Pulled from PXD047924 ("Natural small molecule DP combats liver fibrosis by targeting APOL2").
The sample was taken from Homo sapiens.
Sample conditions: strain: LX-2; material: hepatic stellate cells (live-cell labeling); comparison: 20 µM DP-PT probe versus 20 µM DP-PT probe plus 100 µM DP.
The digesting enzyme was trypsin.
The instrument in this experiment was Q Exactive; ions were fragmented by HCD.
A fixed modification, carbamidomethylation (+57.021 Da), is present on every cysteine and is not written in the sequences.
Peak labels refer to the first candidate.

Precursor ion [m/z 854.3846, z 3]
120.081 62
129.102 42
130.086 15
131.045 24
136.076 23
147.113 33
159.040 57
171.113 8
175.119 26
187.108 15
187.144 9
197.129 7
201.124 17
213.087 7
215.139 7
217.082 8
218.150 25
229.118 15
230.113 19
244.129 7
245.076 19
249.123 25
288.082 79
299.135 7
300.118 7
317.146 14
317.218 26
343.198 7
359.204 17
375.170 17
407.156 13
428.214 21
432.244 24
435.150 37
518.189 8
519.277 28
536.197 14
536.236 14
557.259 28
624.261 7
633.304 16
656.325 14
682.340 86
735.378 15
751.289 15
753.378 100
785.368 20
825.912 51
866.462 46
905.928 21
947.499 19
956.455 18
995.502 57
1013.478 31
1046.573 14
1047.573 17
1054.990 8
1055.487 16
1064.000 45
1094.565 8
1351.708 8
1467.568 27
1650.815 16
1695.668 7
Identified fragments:
y7 753.378
y6 682.340
b2 288.082
immonium F 120.081
y9 995.502
b1 159.040
y15++ 825.912
y8 866.462
y19++ 1064.000
y1-H2O 129.102
b3 435.150
y1 147.113
y18++ 1013.478
y5 519.277
int. PSDKE 557.259
b12 1467.568
y3 317.218
int. FT 249.123
y2 218.150
y4 432.244
a1 131.045
immonium Y 136.076
int. PSDK 428.214
y16++ 905.928
y17++ 956.455
y2-NH3 201.124
y19-NH3++ 1055.487
y15 1650.815
int. EV 229.118
y1-NH3 130.086
b6 751.289
b4 536.197
int. PSDKEV 656.325
int. TNT 317.146
a3 407.156
y10 1094.565
b4-H2O 518.189
int. VA 171.113
y19-H2O++ 1054.990
y12 1351.708
b14 1695.668
int. PSD 300.118
int. DK 244.129
int. TNT-H2O 299.135
Potential peptides: {"[+43.0058]-DEFTNTCPSDKEVEIAYSDVAK": 0.90}
PTMs: carbamylation on the N-terminus
Calculated monoisotopic mass: 2560.1275 Da
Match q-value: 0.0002
Protein: Chloride intracellular channel protein 4 (CLIC4, Q9Y696)
Taxon: Homo sapiens